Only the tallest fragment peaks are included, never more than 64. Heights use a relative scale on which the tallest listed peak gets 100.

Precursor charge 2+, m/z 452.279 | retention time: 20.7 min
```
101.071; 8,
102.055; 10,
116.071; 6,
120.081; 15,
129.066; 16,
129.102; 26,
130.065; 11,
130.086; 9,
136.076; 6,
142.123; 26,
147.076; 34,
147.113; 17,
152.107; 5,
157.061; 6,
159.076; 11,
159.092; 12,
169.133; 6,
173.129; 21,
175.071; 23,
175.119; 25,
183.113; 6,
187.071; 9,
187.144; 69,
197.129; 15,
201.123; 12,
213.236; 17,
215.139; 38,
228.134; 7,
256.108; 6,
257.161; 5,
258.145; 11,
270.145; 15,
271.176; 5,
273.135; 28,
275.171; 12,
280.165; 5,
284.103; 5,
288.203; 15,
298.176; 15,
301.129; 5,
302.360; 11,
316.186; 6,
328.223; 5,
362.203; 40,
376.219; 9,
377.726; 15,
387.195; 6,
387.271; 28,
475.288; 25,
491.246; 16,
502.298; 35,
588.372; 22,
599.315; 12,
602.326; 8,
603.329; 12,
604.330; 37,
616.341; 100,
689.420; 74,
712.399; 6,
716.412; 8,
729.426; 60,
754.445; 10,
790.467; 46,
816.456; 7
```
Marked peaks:
- Imm-Q, 101.07
- y1-H2O, 129.10
- y1-NH3, 130.09
- y1, 147.11
- a2, 187.14
- b2-H2O, 197.13
- b2, 215.14
- y2-H2O, 257.16
- y2-NH3, 258.15
- y2, 275.17
- b3-H2O, 298.18
- b3, 316.19
- internal-TLL, 328.22
- y3, 362.20
- y4, 475.29
- y5, 588.37
- y6, 689.42
- y7, 790.47
Peptide candidates: {"ITTLLSQK": 0.99}
Modifications: none
Theoretical neutral mass: 902.5437 Da
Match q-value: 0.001
Neutral mass: 902.543 Da

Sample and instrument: Biological source: Legionella pneumophila. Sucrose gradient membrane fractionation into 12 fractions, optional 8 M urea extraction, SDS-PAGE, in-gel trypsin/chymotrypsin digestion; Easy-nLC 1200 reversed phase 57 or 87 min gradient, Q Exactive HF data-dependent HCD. The proteins were cleaved with trypsin. Which fragmentation method? HCD.